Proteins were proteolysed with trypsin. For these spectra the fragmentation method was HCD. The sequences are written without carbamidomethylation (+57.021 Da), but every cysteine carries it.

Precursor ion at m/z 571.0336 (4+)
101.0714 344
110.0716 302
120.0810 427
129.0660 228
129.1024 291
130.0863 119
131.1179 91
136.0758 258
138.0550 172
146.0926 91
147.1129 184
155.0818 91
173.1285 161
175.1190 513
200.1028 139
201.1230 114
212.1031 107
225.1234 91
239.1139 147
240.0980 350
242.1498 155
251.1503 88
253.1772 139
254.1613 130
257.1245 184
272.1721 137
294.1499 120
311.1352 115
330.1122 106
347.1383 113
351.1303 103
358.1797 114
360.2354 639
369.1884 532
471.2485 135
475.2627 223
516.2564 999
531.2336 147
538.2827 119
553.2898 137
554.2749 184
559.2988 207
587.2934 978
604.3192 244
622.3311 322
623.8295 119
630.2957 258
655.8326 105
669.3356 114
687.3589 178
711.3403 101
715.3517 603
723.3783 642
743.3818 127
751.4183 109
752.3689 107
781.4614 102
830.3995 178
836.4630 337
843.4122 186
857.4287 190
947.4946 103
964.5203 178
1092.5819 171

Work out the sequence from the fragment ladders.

Precursor m/z = 571.0336, charge = 4+, neutral mass = 2280.105 Da.

In the y series, reading runs from the C-terminus and begins at water plus a proton (19.018):
y1 175.1190: +156.1012 = R
y3 360.2354: +185.1164 = possibly G + K
y4 475.2627: +115.0273 = D
y5 622.3311: +147.0684 = F
y6 723.3783: +101.0472 = T
y7 836.4630: +113.0847 = L/I
y8 964.5203: +128.0573 = Q
y9 1092.5819: +128.0616 = Q
From the end of the y ladder to the whole peptide (MH+): 1188.53 = a gap, not read here

b-ion series, N-terminus onward, starting at 1.007 (a proton):
b2 254.1613: +253.1540 = possibly P + R
b3 369.1884: +115.0271 = D
b4 516.2564: +147.0680 = F
b5 587.2934: +71.0370 = A
b6 715.3517: +128.0583 = Q
b7 843.4122: +128.0605 = Q

Across the two ladders, b 843.4122 to the complement of y 1092.5819: 346.13 = possibly C(+57.02) + W

Together the steps give [gap 253.1540]DFAQQ[gap 346.13]QQLTFD[gap 185.1164]R, with each open stretch written as its mass. I and L are not distinguished.

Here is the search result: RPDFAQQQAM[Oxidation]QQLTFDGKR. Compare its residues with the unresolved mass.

RP accounts for the 253.1540 gap (calc. 253.154).
QAM[Oxidation] accounts for the 346.13 gap (calc. 346.131).
GK accounts for the 185.1164 gap (calc. 185.116).
Whole peptide: calculated 2280.107 Da, measured 2280.105.

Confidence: very high, 99%
Fragment assignments: {"516.2564": "b4", "587.2934": "b5", "723.3783": "y6", "360.2354": "y3", "715.3517": "b6", "369.1884": "b3", "175.1190": "y1", "120.0810": "immonium F", "101.0714": "immonium Q", "836.4630": "y7", "622.3311": "y5", "604.3192": "y5-H2O", "475.2627": "y4", "559.2988": "a5", "843.4122": "b7", "257.1245": "int(QQ)", "830.3995": "b14(2+)", "964.5203": "y8", "687.3589": "a6", "1092.5819": "y9", "242.1498": "int(QL)", "200.1028": "int(AQ)", "254.1613": "b2", "294.1499": "b5(2+)", "538.2827": "y9-NH3(2+)", "623.8295": "y11-CH4SO(2+)", "358.1797": "b6(2+)", "347.1383": "int(QAM[Oxidation])", "655.8326": "y11(2+)", "947.4946": "y8-NH3", "711.3403": "y12-NH3(2+)"}